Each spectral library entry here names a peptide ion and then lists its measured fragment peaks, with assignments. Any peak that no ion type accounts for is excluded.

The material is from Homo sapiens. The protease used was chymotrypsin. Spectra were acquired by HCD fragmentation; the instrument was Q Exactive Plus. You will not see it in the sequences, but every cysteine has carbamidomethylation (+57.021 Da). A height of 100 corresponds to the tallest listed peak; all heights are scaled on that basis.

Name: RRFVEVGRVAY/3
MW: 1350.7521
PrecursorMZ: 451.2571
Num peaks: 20
102.055 25 immonium E
120.081 34 immonium F
136.076 82 immonium Y
157.108 24 b2^2
182.081 89 y1
230.643 13 b3^2
253.118 17 y2
344.700 54 b5^2
443.251 49 b3-NH3
445.583 27 precursor-NH3^3
492.280 100 b8-NH3^2
520.291 13 y9^2
541.815 70 b9-NH3^2
542.319 75 b4-NH3
565.312 80 y5
577.333 70 b10-NH3^2
664.378 78 y6
671.361 38 b5-NH3
793.414 29 y7
892.478 14 y8
Confidence in the match: very high

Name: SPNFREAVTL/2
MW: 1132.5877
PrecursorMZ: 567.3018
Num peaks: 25
120.081 11 immonium F
132.102 41 y1
157.097 25 a2
185.092 14 b2
201.123 10 int VT
215.139 16 y2-H2O
233.150 100 y2
401.696 18 b7^2
451.229 10 b8^2
492.749 7 b9-H2O^2
501.751 6 b9^2
515.274 6 y9-NH3^2
602.303 8 b5
688.401 8 y6
715.347 7 int PNFREA
731.341 6 b6
774.393 15 a7
802.384 45 b7
835.469 11 y7
873.457 50 a8
901.452 86 b8
949.509 23 y8
974.509 6 a9
984.488 10 b9-H2O
1002.504 19 b9
Confidence in the match: very high

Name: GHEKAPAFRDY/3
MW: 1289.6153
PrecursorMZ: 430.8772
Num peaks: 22
110.071 47 immonium H
120.081 28 immonium F
136.075 56 immonium Y
141.102 30 int AP-CO
167.092 37 a2
169.096 19 int AP
195.087 86 b2
240.134 34 int APA
253.129 17 b5-H2O^2
262.134 23 b5^2
306.118 15 b3-H2O
310.660 18 b6^2
324.129 36 b3
329.181 20 int EKA
384.687 67 y6^2
452.223 16 b4
505.248 22 b5-H2O
523.260 33 b5
600.276 82 y4
671.314 100 y5
768.365 89 y6
839.399 16 y7
Confidence in the match: very high

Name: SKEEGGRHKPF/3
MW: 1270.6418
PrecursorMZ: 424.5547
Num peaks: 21
110.072 11 immonium H
120.081 22 immonium F
166.086 4 y1
198.124 6 b2-H2O
199.108 6 b2-NH3
216.134 17 b2
263.139 100 y2
266.161 4 int HK
345.177 6 b3
391.238 4 y3
395.544 12 y10^3
399.722 13 y7^2
418.551 9 precursor-H2O^3
418.879 11 precursor-NH3^3
455.236 9 y8-H2O^2
464.243 17 y8^2
505.263 20 b9^2
519.760 34 y9-H2O^2
528.765 70 y9^2
592.813 9 y10^2
798.437 8 y7
Confidence in the match: very high